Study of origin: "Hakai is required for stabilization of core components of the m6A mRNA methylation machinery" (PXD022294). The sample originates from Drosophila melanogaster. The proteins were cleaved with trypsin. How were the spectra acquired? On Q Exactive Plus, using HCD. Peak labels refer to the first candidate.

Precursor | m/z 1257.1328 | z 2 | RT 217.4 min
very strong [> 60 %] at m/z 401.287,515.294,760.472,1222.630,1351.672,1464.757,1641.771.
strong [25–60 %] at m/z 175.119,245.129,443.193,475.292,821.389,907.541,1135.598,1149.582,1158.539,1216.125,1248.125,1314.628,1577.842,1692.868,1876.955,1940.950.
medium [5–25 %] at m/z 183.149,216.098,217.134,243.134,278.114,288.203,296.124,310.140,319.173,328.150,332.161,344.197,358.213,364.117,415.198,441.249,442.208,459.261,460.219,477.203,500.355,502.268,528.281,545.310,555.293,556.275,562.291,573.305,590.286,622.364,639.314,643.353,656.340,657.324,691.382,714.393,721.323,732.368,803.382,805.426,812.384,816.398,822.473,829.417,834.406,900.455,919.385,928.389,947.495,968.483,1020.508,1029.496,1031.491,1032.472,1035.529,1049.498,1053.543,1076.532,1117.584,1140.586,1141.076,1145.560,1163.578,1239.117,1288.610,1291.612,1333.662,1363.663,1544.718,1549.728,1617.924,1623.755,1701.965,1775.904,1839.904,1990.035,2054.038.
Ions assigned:
| m/z | ion |
|---|---|
| 1351.672 | y10 |
| 1222.630 | y9 |
| 760.472 | y6 |
| 1464.757 | y11 |
| 401.287 | y3 |
| 1149.582 | y18^2+ |
| 1248.125 | precursor-H2O^2+ |
| 1940.950 | y15 |
| 1692.868 | y13 |
| 175.119 | y1 |
| 1135.598 | y8 |
| 1577.842 | y12 |
| 245.129 | internal-PF |
| 443.193 | b4-NH3 |
| 1876.955 | y15-CH4SO |
| 907.541 | y7 |
| 821.389 | b7 |
| 721.323 | internal-PFLTM[+15.9949]D |
| 1839.904 | y14 |
| 657.324 | b6-NH3 |
| 1775.904 | y14-CH4SO |
| 288.203 | y2 |
| 217.134 | internal-PF-CO |
| 358.213 | internal-PFL |
| 296.124 | b3-NH3 |
| 556.275 | b5-NH3 |
| 1032.472 | b9-NH3 |
| 477.203 | internal-LTM[+15.9949]D |
| 919.385 | b8-NH3 |
| 573.305 | b5 |
| 500.355 | y4 |
| 2054.038 | y16 |
| 216.098 | b2 |
| 1141.076 | y18-NH3^2+ |
| 1117.584 | y18-CH4SO^2+ |
| 460.219 | b4 |
| 555.293 | b5-H2O |
| 1145.560 | b10-NH3 |
| 442.208 | b4-H2O |
| 1049.498 | b9 |
| 243.134 | internal-LE |
| 1333.662 | y10-H2O |
| 545.310 | a5 |
| 1140.586 | y18-H2O^2+ |
| 1990.035 | y16-CH4SO |
| 364.117 | internal-TM[+15.9949]D |
| 803.382 | b7-H2O |
| 332.161 | internal-SPF |
| 1031.491 | b9-H2O |
| 656.340 | b6-H2O |
First choice: QSPFLTM[+15.9949]DLLESC[+125.0477]FPYVLIR
ID confidence: very likely
Close rivals: none found
Modified residues: oxidation on M7 and N-ethylmaleimide on C13
Formula: C116H177N25O33S2
Calculated monoisotopic mass: 2512.2382 Da
Precursor mass error: +5.1 ppm
Explained intensity: 65%
Backbone bonds with an ion: 16 of 19
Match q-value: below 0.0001
Protein match: Membrane-associated protein Hem (Hem, P55162)
Location: 1090-1109
Precursor neutral mass: 2512.251 Da
Order not shown by the fragments: Q1-S2, P3-F4, P15-Y16
Another precursor seems to contribute: FTPIYQWLYFDALEC[+125.0477]LPTEGVEEADAQPVGSR (3+), giving y3 319.173, b4 459.261, y5 515.294, y6 643.353, y7 714.393, y8 829.417, y9 900.455, y10 1029.496, y11 1158.539, y13 1314.628, y15 1544.718, y16 1641.771